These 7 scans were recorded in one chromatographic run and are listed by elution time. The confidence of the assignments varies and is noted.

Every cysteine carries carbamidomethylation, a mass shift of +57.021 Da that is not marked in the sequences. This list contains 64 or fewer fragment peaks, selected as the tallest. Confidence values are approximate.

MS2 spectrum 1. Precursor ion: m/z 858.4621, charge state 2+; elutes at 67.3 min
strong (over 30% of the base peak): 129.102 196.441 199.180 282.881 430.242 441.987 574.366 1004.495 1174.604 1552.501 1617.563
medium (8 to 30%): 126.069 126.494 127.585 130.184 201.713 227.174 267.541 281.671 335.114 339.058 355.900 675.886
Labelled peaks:
574.366 → y5
1004.495 → y9
1174.604 → y11
227.174 → b2
129.102 → y1-H2O
199.180 → a2
Top hit: ILESVGIEADDTRLGK
Probability correct: 90%
Molecular formula: C73H126N20O27 | Precursor error: -0.3 ppm | Intensity explained: 39%

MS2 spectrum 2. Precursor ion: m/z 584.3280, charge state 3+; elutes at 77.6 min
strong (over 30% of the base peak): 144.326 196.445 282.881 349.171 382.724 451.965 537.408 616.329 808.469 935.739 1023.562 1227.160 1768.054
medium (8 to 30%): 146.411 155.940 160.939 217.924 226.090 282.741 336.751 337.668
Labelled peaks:
349.171 → y3
616.329 → y6
808.469 → b9
Top hit: KGVNLPGAAVDLPAVSDK
Probability correct: 60%

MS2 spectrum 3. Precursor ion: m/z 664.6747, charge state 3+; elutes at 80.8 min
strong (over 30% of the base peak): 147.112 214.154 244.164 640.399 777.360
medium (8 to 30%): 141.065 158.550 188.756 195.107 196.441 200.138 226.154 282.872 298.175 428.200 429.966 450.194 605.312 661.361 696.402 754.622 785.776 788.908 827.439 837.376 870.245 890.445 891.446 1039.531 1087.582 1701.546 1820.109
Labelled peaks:
147.112 → y1
605.312 → y5
777.360 → y7
890.445 → y8
696.402 → b7
827.439 → b8
200.138 → a2
Top hit: NLKPVGSMQFLGDEETVK
Probability correct: 90%
Molecular formula: C87H142N22O29S | Precursor error: -0.6 ppm | Intensity explained: 26%

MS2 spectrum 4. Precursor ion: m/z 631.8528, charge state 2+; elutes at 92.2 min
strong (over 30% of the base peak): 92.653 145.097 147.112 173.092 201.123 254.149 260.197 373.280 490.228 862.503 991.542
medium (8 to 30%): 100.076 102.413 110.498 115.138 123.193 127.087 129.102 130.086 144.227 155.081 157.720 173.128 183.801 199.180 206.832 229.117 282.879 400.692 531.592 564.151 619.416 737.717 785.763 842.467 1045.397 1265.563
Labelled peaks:
147.112 → y1
260.197 → y2
373.280 → y3
619.416 → y5
862.503 → y7
991.542 → y8
173.092 → b2
129.102 → y1-H2O
130.086 → y1-NH3
155.081 → b2-H2O
254.149 → b3-H2O
145.097 → a2
490.228 → internal NEFV
Top hit: ATVENEFVLLK
Probability correct: 99%
Molecular formula: C58H95N13O18 | Precursor error: -0.6 ppm | Intensity explained: 44%

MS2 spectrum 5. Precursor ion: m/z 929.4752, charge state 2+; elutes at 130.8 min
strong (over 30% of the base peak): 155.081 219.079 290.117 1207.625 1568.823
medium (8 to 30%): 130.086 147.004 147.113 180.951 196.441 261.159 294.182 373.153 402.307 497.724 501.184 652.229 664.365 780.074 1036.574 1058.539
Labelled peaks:
147.113 → y1
294.182 → y2
664.365 → y5
1036.574 → y9
1207.625 → y11
1568.823 → y14
219.079 → b2
290.117 → b3
130.086 → y1-NH3
155.081 → b2-CH4SO
373.153 → b4-H2O
261.159 → internal FI
Top hit: M(ox)AATFIGNSTAIQELFK
Probability correct: 90%
Molecular formula: C83H132N20O26S | Precursor error: +0.9 ppm | Intensity explained: 70%

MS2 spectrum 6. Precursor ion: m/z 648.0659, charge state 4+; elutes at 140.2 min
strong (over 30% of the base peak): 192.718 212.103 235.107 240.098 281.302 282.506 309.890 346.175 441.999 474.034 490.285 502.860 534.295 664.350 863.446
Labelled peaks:
490.285 → y4
664.350 → y6
863.446 → y8
534.295 → b5
346.175 → b3-H2O
Top hit: LSYVALDFEQEMQTAAQSSTLEK
Probability correct: 60%

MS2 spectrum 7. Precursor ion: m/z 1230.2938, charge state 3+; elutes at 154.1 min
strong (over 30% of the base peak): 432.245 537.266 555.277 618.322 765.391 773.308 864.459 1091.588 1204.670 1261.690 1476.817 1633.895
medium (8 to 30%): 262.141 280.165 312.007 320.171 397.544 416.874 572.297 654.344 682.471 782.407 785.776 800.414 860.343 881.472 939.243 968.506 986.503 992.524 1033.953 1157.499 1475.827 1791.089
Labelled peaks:
262.141 → y2
432.245 → y4
618.322 → y5
765.391 → y6
864.459 → y7
992.524 → y8
1091.588 → y9
1204.670 → y10
1261.690 → y11
1475.827 → y13
1633.895 → y15
800.414 → b9
555.277 → b6-H2O
654.344 → b7-H2O
782.407 → b9-H2O
881.472 → b10-H2O
968.506 → b11-H2O
Top hit: EGSVSIVGAVSPPGGDFSDPVTSATLGIVQVFWGLDK
Probability correct: 90%
Molecular formula: C167H258N40O54 | Precursor error: -2.1 ppm | Intensity explained: 64%

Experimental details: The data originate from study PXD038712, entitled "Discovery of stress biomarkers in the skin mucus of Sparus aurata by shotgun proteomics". The biological source of the sample is Sparus aurata. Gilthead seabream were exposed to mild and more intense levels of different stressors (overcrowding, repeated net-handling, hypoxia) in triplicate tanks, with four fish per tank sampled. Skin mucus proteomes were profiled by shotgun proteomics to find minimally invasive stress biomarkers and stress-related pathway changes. Experimental condition: material: skin mucus; treatment: hypoxia. Protease used: trypsin. Analysis was carried out on Q Exactive.